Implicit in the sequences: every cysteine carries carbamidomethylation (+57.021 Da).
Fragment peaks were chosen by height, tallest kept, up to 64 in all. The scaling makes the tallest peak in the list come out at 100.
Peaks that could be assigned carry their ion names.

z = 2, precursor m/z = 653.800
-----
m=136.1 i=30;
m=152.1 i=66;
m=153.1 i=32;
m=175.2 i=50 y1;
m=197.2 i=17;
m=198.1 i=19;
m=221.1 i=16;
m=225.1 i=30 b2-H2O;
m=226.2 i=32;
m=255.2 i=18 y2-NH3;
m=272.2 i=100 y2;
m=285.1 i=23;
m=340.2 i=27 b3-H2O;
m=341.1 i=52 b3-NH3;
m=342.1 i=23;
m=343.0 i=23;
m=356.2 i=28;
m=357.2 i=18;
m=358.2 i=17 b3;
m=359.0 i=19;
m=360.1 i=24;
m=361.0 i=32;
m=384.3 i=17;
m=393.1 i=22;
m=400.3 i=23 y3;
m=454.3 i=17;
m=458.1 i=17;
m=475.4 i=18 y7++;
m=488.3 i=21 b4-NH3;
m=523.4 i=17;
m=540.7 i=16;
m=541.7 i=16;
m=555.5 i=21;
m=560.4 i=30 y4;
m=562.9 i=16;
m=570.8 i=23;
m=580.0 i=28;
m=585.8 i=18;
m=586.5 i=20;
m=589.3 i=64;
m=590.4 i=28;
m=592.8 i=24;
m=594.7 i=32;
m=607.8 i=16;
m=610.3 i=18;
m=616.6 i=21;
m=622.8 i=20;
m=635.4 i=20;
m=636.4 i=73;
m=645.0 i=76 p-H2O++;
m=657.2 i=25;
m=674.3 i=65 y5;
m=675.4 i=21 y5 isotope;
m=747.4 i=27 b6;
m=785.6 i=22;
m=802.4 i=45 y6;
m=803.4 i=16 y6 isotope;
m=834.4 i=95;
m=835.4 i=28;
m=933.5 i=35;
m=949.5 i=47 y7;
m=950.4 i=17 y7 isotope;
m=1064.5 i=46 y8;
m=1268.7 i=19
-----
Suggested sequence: QNDFQNCKPR, firm, 99%
Modifications: only the fixed ones
Elemental formula: C53H83N19O18S
Explained intensity: 39%
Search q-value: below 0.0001
Protein's organism: Homo sapiens
Stretches of unproven order: Q1-N2

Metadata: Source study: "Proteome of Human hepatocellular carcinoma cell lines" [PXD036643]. This sample is of Homo sapiens origin. Digestion was done with trypsin. Fragmentation: HCD; instrument: Q Exactive HF. MS2 resolution: low (0.5 m/z tolerance).